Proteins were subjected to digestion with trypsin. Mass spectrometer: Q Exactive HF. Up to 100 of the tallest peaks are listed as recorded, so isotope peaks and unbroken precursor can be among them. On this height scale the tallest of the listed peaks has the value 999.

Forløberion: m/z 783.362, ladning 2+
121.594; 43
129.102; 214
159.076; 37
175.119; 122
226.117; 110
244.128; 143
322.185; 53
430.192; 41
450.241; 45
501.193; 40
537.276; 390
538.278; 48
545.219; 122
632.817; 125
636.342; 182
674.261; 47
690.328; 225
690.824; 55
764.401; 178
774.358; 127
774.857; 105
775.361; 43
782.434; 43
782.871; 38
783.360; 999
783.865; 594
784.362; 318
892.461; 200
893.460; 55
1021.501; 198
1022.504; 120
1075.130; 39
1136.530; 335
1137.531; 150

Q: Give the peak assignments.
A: 783.36 precursor(2+), 783.87 precursor(2+) iso1, 537.28 y4, 1136.53 y9, 784.36 precursor(2+) iso2, 690.33 y11(2+), 892.46 y7, 1021.50 y8, 636.34 y5, 764.40 y6, 1137.53 y9 iso1, 244.13 internal DK, 774.36 precursor-H2O(2+), 632.82 y10(2+), 175.12 y1, 545.22 b5, 1022.50 y8 iso1, 774.86 precursor-H2O(2+) iso1, 690.82 y11(2+) iso1, 893.46 y7 iso1, 322.19 y2, 538.28 y4 iso1, 674.26 b6, 450.24 y3, 775.36 precursor-H2O(2+) iso2, 430.19 b4, 501.19 internal DEQQ, 159.08 a2

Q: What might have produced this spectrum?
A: GEDKDEQQVSQFR (99%)

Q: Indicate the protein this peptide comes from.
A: Glycine N-methyltransferase (A0A7M6UCS4), residues 231 to 243.

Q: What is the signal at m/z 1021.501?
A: Assignment for m/z 1021.501: y8, i.e. the last 8 residues (EQQVSQFR), charge 1+.

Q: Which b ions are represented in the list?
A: b4, b5 and b6.

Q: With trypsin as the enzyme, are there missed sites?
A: It contains 1, located after K4.